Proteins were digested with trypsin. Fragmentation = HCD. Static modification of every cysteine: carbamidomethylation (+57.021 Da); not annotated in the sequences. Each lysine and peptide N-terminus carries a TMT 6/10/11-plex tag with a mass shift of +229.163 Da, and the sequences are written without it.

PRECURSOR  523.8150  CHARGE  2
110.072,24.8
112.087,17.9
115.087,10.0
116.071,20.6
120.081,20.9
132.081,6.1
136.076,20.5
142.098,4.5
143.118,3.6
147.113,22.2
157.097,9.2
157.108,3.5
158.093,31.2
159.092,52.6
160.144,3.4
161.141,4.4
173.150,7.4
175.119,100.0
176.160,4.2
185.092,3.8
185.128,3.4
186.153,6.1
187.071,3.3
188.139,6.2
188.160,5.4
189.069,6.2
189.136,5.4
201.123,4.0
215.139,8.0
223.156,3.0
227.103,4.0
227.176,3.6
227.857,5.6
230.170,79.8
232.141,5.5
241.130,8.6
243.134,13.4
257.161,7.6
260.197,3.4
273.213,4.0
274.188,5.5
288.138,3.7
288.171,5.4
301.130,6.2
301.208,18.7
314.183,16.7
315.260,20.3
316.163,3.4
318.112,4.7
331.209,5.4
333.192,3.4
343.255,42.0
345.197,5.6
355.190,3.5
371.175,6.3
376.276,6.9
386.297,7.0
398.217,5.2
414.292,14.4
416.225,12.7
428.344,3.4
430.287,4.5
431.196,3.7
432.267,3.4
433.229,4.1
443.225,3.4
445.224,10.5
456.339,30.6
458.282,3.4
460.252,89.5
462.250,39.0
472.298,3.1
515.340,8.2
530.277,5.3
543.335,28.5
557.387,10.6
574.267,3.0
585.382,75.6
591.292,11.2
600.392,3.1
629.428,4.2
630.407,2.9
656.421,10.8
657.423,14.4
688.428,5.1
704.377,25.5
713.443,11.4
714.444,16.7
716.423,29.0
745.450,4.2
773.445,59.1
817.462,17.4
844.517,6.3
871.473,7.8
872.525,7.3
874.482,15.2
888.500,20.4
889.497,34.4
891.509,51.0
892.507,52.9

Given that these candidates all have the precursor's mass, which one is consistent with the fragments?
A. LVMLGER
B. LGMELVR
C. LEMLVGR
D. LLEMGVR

Answer: D, LLEMGVR.

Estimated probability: 0.99
Labelled peaks:
Imm-R-NH3: 112.087
y_1-H2O: 157.108
y_1-NH3: 158.093
y_1: 175.119
intact tag: 230.170
y_2-NH3: 257.161
y_2: 274.188
MGV internal: 288.138
y_3-NH3: 314.183
a_1: 315.260
EMG internal: 318.112
y_3: 331.209
b_1: 343.255
a_2: 428.344
LEMG internal: 431.196
y_4-NH3: 445.224
b_2: 456.339
y_4: 462.250
a_3: 557.387
y_5-NH3: 574.267
b_3: 585.382
y_5: 591.292
a_4: 688.428
y_6: 704.377
b_4: 716.423
a_5: 745.450
b_5: 773.445